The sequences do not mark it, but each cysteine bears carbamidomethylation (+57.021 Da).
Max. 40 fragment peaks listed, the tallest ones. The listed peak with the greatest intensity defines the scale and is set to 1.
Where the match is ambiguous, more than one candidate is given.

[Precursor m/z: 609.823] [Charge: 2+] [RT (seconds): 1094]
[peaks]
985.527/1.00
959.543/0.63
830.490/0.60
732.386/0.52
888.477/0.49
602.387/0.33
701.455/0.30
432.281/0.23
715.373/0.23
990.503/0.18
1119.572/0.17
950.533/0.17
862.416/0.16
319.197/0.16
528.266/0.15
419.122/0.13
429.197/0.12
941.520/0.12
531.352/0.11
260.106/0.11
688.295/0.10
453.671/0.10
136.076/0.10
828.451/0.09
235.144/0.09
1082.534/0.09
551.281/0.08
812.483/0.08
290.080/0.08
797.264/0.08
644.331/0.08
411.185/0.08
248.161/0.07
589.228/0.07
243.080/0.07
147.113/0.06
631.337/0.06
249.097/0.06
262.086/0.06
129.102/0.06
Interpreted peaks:
147.113	y1
248.161	y2
319.197	y3
432.281	y4
531.352	y5
602.387	y6
701.455	y7
830.490	y8
959.543	y9
1119.572	y10
260.106	b2
688.295	b6
129.102	y1-H2O
812.483	y8-H2O
551.281	y10-H2O^2
262.086	internal CE-CO
290.080	internal CE
419.122	internal CEE
429.197	internal EEVA
Leading candidate: VCEEVAVIATK - 0.99
PTMs: only the fixed ones; Calculated monoisotopic mass: 1217.6326 Da; Intensity explained: 47%; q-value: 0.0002; Precursor neutral mass: 1217.631 Da
Likely co-fragmented peptide: M(ox)SPGVTVDELR/2 at m/z 610.30, with y5 631.337, y6 732.386, y8 888.477, y9 985.527

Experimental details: Organism: Polytomella sp. SAG 198.80. Conditions of this sample: strain: SAG 198.80; material: cells; medium: HAP medium with acetate (1 gC/L); time: exponential growth phase. Proteins were digested with trypsin. Acquisition instrument: Q Exactive HF.